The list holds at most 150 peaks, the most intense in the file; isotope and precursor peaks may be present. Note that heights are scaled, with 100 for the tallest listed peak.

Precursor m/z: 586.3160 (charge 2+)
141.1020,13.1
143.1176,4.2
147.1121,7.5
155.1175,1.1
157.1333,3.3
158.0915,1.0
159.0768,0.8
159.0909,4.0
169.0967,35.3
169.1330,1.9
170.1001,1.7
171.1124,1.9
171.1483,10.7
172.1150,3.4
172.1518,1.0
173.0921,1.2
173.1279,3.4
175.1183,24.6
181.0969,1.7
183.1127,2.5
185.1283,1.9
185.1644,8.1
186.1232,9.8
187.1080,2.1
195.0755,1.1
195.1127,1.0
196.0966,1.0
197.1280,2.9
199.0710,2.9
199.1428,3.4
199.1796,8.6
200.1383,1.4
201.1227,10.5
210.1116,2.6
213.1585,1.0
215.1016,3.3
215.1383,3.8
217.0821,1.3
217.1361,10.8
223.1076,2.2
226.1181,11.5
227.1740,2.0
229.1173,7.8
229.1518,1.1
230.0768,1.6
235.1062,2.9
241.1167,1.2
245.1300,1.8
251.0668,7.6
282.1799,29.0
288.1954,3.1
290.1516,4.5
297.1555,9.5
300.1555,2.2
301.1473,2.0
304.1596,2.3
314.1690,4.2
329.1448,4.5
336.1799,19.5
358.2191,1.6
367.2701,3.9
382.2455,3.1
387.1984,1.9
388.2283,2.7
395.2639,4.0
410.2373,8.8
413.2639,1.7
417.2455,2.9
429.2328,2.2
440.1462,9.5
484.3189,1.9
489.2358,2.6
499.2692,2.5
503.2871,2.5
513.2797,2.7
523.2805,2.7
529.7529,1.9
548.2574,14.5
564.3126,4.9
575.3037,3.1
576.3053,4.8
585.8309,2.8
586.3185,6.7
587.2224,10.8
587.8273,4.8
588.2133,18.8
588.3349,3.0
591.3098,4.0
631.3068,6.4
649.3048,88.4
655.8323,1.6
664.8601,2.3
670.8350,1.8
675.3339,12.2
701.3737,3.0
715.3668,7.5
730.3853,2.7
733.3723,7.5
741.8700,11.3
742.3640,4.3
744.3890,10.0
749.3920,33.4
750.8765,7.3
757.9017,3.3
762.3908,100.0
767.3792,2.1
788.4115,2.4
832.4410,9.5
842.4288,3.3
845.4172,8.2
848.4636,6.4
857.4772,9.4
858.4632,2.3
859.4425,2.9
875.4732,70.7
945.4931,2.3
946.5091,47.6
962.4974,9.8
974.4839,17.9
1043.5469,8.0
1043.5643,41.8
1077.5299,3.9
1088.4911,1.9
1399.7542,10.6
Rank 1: GAPALLTC(+57.02)VNR (99%)
Mods: carbamidomethylation on C8; Formula: C49H86N16O15S; Calculated monoisotopic mass: 1170.6179 Da; Bonds covered: 8 of 10; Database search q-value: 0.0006; Protein match: Matrix remodeling-associated protein 8 (MXRA8, Q9BRK3); Protein positions: 179-189; Measured neutral mass: 1170.617 Da; Stretches of unproven order: G1-A2, V9-N10
Ion assignments: [(762.39, "y6"), (649.30, "y5"), (875.47, "y7"), (946.51, "y8"), (1043.56, "y9"), (169.10, "internal-AP"), (282.18, "internal-PAL"), (175.12, "y1"), (548.26, "y4"), (141.10, "internal-AP-28"), (226.12, "b3"), (297.16, "b4"), (410.24, "b5"), (199.18, "internal-LL-28"), (395.26, "internal-PALL"), (215.14, "internal-LT"), (157.13, "internal-AL-28"), (382.25, "a5"), (197.13, "internal-LT-18"), (388.23, "y3"), (513.28, "y9-18^2+"), (429.23, "y7-18^2+"), (227.17, "internal-LL"), (185.13, "internal-AL"), (170.10, "internal-AP isotope"), (158.09, "y1-17")]

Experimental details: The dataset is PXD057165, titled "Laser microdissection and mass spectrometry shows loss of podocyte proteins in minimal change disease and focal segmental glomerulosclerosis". Species: Homo sapiens. Sample details: material: kidney glomeruli (laser-microdissected, FFPE biopsy); clinical group: membranous nephropathy. Digest: trypsin. Measurements were performed with Q Exactive as the instrument.